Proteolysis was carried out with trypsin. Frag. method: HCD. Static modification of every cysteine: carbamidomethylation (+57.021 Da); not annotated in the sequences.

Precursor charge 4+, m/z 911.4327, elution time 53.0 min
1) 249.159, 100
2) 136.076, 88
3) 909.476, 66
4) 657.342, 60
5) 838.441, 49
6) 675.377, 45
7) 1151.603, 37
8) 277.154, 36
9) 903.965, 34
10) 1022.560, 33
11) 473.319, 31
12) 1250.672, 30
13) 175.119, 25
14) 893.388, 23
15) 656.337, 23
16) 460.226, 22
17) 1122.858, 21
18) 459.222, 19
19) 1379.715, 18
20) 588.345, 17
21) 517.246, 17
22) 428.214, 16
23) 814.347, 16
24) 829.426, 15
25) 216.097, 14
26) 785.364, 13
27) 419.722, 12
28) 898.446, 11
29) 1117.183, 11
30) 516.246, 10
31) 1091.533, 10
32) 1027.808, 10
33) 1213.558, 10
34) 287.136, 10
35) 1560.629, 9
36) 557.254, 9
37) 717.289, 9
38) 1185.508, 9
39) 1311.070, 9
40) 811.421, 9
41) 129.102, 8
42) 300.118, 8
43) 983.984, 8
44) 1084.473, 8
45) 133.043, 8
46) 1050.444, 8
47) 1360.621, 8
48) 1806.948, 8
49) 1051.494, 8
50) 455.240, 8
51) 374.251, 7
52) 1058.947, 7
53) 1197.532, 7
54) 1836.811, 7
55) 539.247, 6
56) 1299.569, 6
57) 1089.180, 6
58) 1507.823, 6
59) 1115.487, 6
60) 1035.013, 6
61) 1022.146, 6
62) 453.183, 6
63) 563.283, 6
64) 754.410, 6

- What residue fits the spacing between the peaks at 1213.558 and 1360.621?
  Taking the difference yields 147.063, in agreement with phenylalanine (F), residue mass 147.068.

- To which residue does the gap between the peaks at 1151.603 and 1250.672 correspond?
  The gap comes to 99.069. The residue that fits is valine (V), residue mass 99.068.

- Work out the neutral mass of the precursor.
  The m/z less the proton mass (1.00728), all multiplied by 4, is 3641.702 Da.

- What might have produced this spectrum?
  YLTNAYSRDEFTNTCPSDKEVEIAYSDVAKR - 99%

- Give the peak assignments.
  {"133.043": "immonium C(cam)", "136.076": "immonium Y", "175.119": "y1", "216.097": "internal-TN", "249.159": "a2", "277.154": "b2", "287.136": "internal-TNA", "300.118": "internal-PSD", "374.251": "y3", "419.722": "y7++", "428.214": "internal-PSDK", "455.240": "y8++", "473.319": "y4", "557.254": "internal-PSDKE", "563.283": "b5", "588.345": "y5", "675.377": "y6", "754.410": "y13++", "838.441": "y7", "903.965": "y16++", "909.476": "y8", "983.984": "y17++", "1022.560": "y9", "1089.180": "y28+++", "1091.533": "y19++", "1122.858": "y29+++", "1151.603": "y10", "1213.558": "b10", "1250.672": "y11", "1311.070": "b22++", "1360.621": "b11", "1379.715": "y12", "1507.823": "y13"}

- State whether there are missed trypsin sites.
  3, namely after R8, K19 and K30.